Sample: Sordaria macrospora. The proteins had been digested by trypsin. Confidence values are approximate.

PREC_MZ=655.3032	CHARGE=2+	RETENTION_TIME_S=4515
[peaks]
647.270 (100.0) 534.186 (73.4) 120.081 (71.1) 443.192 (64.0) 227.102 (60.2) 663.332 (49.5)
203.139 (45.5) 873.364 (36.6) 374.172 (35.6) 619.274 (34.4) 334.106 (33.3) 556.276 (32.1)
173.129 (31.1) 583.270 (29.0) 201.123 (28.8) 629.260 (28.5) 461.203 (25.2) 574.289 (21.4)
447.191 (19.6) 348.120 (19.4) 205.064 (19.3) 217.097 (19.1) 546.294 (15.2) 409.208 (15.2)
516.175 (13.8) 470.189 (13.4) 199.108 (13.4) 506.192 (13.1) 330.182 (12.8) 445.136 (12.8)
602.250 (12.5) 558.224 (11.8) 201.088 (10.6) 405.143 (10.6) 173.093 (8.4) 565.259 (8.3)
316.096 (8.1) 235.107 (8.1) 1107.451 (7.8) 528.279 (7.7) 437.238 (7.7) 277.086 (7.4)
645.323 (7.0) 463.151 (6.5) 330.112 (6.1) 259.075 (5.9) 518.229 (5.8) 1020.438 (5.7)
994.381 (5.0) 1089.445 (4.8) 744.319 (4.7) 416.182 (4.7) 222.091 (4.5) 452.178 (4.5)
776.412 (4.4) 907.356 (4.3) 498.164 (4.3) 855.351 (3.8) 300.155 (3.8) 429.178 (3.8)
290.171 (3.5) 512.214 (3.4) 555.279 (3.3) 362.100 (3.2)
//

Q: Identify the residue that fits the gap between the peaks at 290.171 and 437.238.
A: Taking the difference yields 147.067, in agreement with phenylalanine (F), residue mass 147.068.

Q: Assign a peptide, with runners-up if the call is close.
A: AEM(ox)GEIPEFSLA
Match probability: 99%

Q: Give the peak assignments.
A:
y2 203.139
y3 290.171
y4 437.238
y6 663.332
y7 776.412
b2 201.088
b3 348.120
b4 405.143
b5 534.186
b6 647.270
b7 744.319
b8 873.364
b9 1020.438
y6-H2O 645.323
b3-H2O 330.112
b5-CH4SO 470.189
b5-H2O 516.175
b6-CH4SO 583.270
b6-H2O 629.260
b8-H2O 855.351
b10-H2O 1089.445
a2 173.093
a5 506.192
a6 619.274
internal SL-CO 173.129
internal PE-CO 199.108
internal SL 201.123
internal M(ox)G 205.064
internal FS-H2O 217.097
internal PE 227.102
internal FS 235.107
internal EM(ox)-H2O 259.075
internal EM(ox) 277.086
internal GEI 300.155
internal EM(ox)G-H2O 316.096
internal EM(ox)G 334.106
internal PEF 374.172
internal M(ox)GEI 447.191
internal PEFS 461.203
internal EM(ox)GE 463.151
internal PEFSL 574.289
immonium F 120.081

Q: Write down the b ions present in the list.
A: b2, b3, b4, b5, b6, b7, b8 and b9.

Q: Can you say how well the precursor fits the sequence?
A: m/z (calc) = 655.3027; error = +0.8 ppm.